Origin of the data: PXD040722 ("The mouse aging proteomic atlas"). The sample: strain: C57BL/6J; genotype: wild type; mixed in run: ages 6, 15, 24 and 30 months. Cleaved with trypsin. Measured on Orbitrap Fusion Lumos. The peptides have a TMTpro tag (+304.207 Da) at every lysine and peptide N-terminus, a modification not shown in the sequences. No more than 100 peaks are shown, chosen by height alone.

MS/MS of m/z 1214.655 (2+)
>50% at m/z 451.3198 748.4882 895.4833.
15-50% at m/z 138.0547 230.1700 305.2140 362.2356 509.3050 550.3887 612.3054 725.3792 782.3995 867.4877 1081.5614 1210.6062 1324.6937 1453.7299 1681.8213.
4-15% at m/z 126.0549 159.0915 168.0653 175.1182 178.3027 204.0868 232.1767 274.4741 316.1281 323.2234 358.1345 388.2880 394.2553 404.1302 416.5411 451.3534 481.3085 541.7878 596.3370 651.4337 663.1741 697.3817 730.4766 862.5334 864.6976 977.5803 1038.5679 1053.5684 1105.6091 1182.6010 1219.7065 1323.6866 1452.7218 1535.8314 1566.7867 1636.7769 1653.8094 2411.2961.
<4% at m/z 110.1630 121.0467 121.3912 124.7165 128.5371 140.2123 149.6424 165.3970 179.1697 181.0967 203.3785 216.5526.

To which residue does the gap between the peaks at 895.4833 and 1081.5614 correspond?
gap=186.0781; residue=tryptophan (W); residue mass=186.0793

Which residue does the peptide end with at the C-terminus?
That is lysine (K).

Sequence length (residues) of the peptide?
16 residues long.

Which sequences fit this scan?
GFSEGLWEIENNPTVK
Reliability: 99%

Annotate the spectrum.
mz,ion
451.3198,y1
550.3887,y2
651.4337,y3
748.4882,y4
862.5334,y5
1105.6091,y7
362.2356,b1
509.3050,b2
596.3370,b3
725.3792,b4
782.3995,b5
895.4833,b6
1081.5614,b7
1210.6062,b8
1323.6866,b9
1452.7218,b10
1566.7867,b11
730.4766,y4-18
481.3085,a2
697.3817,a4
867.4877,a6
1053.5684,a7
316.1281,int WE
358.1345,int ENN
159.0915,Imm-W
305.2140,cleaved tag